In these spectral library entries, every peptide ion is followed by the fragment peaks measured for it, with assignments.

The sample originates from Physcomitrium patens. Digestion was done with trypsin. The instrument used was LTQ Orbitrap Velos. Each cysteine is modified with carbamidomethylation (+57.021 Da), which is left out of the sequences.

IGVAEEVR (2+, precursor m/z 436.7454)
<pre>
171.112  0.01 b2
175.119  0.01 y1
274.187  0.02 y2
392.226  0.01
403.230  0.03 y3
532.271  0.10 y4
603.308  0.44 y5
702.377  0.22 y6
759.398  1.00 y7
871.460  0.02
</pre>
Est. probability: 99%

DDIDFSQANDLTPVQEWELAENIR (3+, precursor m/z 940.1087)
<pre>
325.186  0.02 internal-PVQ
402.245  0.01 y3
454.225  0.02 internal-PVQE
459.169  0.02 b4
531.282  0.03 y4
541.325  0.01
594.829  0.01
602.323  0.08 y5
606.248  0.01 b5
675.277  0.01
690.354  0.02
698.499  0.01
698.890  0.01
715.407  0.13 y6
734.377  0.02
769.342  0.01
779.879  0.01
788.420  0.01
834.433  0.02
839.760  0.02
844.448  0.12 y7
849.122  0.03
856.409  0.02
860.496  0.02
862.462  0.01
865.101  0.02
870.000  0.02
884.476  0.02
889.501  0.03
892.394  0.03
893.852  0.02
901.329  0.02
917.398  0.03
918.879  0.04
923.426  0.03
927.521  0.02
931.567  0.03
953.464  0.02
975.171  0.03
983.488  0.02
989.957  0.02
1001.572  0.03
1012.538  0.03
1014.007  0.02
1030.524  0.25 y8
1050.950  0.03
1069.542  0.06
1082.768  0.02
1094.565  0.04
1099.608  0.25
1104.352  0.03
1138.098  0.04
1142.535  0.03 y9-NH3
1147.760  0.03
1159.571  0.23 y9
1186.115  0.02
1193.573  0.03
1234.519  0.03 b11
1269.651  0.03
1270.587  0.03 y10-NH3
1287.621  0.25 y10
1309.664  0.03
1317.551  0.04 b12-H2O
1335.555  0.06 b12
1386.700  0.04 y11
1483.741  0.04
1483.750  0.35 y12
1584.762  0.04
1585.814  0.04
1664.896  0.06
1850.078  0.09
1878.046  1.00
2240.906  0.06
</pre>
Est. probability: 99%